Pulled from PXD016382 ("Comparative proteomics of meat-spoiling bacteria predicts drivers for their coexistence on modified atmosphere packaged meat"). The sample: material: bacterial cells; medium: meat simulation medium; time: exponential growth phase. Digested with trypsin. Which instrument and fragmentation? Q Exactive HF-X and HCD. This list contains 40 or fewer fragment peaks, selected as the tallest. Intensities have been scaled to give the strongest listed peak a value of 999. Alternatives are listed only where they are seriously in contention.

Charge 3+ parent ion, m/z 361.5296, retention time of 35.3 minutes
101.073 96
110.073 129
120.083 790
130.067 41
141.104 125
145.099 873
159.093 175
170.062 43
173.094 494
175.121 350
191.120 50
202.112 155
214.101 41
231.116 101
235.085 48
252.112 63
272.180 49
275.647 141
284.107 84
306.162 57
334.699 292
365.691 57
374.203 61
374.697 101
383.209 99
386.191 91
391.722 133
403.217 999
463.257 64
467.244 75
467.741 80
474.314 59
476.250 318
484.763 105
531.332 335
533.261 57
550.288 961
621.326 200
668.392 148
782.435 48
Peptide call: DALGETLHAR
Confidence: about even, 40%
Other contenders: none found
Precursor neutral mass: 1081.567 Da
Interpreted peaks: 175.12 y1 +R, 383.21 y3 +HA, 110.07 Imm-H